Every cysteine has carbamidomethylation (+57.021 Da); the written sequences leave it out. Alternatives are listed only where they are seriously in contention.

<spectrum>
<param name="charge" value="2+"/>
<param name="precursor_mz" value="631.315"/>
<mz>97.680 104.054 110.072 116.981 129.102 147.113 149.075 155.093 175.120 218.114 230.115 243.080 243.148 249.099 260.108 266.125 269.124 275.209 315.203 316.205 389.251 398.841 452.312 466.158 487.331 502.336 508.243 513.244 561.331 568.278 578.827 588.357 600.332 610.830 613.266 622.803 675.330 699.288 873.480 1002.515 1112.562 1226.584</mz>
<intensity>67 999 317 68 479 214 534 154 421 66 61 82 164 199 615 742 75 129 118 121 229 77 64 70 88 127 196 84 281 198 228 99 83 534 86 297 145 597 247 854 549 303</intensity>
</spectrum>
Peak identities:
147.113  y1
275.209  y2
389.251  y3
502.336  y4
873.480  y7
1002.515  y8
260.108  b2
129.102  y1-H2O
1112.562  y9-H2O
243.080  b2-NH3
622.803  prec-NH3^2
104.054  immonium M
Potential peptides:
* MQENQEINKK [99%]
Formula: C51H88N16O19S | Calculated monoisotopic mass: 1260.6132 Da | Matched intensity: 44% | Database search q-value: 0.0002 | From protein: tRNA-cytidine(32) 2-sulfurtransferase (ttcA, A0A7H8UH32) | Protein positions: 1-10

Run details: The material is from Enterobacter cloacae. Experimental condition: strain: ATCC 23355; material: cell lysate; extract: streptavidin enrichment of click-labelled proteins. Proteins were cut into peptides with trypsin. The instrument in this experiment was Q Exactive Plus. Charge deconvolution was applied to those fragments whose charge was readable.